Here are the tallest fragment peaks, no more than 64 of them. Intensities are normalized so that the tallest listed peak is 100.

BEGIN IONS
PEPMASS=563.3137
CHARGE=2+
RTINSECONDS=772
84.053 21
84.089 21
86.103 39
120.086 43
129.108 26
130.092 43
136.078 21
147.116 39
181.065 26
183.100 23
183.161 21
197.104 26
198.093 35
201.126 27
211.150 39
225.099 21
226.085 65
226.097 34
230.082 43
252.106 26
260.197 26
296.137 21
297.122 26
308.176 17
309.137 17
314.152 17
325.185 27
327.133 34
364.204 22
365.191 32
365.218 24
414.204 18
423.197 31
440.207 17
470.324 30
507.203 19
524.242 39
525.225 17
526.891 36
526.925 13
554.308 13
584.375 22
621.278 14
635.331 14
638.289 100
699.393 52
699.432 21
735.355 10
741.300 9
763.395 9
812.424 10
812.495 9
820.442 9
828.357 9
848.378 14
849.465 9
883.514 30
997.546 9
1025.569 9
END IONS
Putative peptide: QNALDNPLIK, very high
Elemental formula: C49H84N14O16
Mass error: -5.4 ppm
Explained intensity: 43%
From protein: RNA polymerase sigma-54 factor (rpoN, P56143)
Position in protein: 38-47
Taxon: Helicobacter pylori
Measured neutral mass: 1124.613 Da
Residues the ladder does not order: P7-L8
Peak identities:
  147.116 y1
  225.099 b2-H2O
  226.085 b2-NH3
  260.197 y2
  296.137 b3-H2O
  297.122 b3-NH3
  314.152 b3
  325.185 internal NPL
  327.133 internal DNP
  414.204 internal NALD
  440.207 internal LDNP
  470.324 y4
  524.242 b5-H2O
  525.225 b5-NH3
  554.308 p-H2O++
  584.375 y5
  638.289 b6-H2O
  699.393 y6
  735.355 b7-H2O
  812.495 y7
  883.514 y8
  997.546 y9

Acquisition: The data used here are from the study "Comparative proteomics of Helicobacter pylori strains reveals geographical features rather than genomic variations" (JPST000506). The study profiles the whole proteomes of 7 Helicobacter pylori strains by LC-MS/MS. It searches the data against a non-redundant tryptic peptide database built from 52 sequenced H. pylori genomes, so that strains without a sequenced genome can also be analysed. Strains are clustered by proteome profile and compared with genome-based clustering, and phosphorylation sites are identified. Conditions of this sample: organism: Helicobacter pylori. Enzymatic digestion was performed using trypsin.